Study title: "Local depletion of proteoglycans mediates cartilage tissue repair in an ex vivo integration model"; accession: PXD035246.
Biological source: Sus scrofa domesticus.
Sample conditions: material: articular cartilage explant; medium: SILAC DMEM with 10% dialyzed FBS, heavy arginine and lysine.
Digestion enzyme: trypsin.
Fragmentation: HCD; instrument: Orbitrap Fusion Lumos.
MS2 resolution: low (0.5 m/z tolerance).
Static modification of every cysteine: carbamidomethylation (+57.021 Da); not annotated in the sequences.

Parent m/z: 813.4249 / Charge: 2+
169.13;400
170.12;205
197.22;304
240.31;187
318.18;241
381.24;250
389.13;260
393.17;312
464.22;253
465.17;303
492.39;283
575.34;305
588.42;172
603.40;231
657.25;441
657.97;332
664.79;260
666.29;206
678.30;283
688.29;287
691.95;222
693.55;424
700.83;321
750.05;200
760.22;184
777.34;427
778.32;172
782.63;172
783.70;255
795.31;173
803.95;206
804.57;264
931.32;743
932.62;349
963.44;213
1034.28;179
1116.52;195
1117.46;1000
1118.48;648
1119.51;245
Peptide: QLAPVWDQLGEAYK[Label:13C(6)15N(2)] - 0.99
Formula: C69[13C]6H112N16[15N]2O22
Theoretical neutral mass: 1624.8341 Da
Precursor mass error: +0.7 ppm
Intensity explained: 40%
Backbone bonds with an ion: 7 of 13
Annotation:
- 1117.46: y9
- 931.32: y8
- 1118.48: y9 iso1
- 657.25: y11++
- 393.17: b4-NH3
- 575.34: y5
- 688.29: y6
- 678.30: b6-NH3
- 804.57: precursor-H2O++
- 389.13: y3
- 318.18: y2